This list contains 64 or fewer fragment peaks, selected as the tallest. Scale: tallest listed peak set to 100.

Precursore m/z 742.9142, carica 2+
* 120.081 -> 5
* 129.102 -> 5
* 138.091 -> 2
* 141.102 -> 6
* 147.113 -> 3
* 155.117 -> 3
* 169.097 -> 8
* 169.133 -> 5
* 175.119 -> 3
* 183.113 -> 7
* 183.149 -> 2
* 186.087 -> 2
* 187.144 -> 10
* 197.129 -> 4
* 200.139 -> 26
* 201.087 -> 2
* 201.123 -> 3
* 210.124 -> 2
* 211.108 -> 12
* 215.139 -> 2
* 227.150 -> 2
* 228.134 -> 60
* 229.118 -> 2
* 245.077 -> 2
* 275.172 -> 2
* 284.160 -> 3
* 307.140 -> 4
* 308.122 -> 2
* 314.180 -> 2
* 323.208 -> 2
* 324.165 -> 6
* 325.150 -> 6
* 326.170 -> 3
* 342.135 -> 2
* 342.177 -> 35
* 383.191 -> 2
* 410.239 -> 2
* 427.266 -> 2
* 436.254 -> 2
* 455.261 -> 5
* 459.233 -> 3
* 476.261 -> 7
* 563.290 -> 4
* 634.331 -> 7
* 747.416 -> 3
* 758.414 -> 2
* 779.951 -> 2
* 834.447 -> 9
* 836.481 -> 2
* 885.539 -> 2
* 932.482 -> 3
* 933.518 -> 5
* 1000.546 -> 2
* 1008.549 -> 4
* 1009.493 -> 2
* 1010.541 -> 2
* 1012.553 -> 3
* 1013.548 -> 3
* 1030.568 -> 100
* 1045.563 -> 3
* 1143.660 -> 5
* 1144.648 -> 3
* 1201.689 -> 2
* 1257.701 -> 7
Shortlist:
#1 NLNIPVSIASPFGR - high
Matched intensity: 78%
Bond coverage: 10 of 13
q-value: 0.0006
Precursor neutral mass: 1483.814 Da
Order not shown by the fragments: N1-L2, P11-G13
Peak labels: 1030.568 (y10), 228.134 (b2), 342.177 (b3), 200.139 (a2), 211.108 (b2-NH3), 834.447 (y8), 183.113 (SI-H2O internal), 634.331 (y6), 1257.701 (y12), 476.261 (y4), 325.150 (b3-NH3), 324.165 (b3-H2O), 1143.660 (y11), 169.133 (PV-CO internal), 455.261 (b4), 120.081 (immonium F), 933.518 (y9), 563.290 (y5), 197.129 (PV internal), 175.119 (y1), 1013.548 (y10-NH3), 284.160 (PVS internal), 747.416 (y7), 459.233 (y4-NH3), 201.123 (SI internal), 1012.553 (y10-H2O), 210.124 (b2-H2O), 314.180 (a3), 427.266 (a4)

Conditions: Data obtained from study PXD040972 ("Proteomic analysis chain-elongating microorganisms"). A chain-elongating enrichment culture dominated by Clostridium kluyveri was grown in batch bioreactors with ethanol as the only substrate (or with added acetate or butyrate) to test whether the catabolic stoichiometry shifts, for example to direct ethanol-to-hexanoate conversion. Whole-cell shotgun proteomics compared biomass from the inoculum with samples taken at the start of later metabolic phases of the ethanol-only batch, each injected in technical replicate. Sample conditions: organism: Clostridium kluyveri-dominated enrichment culture; material: cell pellet; medium: mineral medium. Enzymatic digestion was performed using trypsin. Setup: Q Exactive, HCD.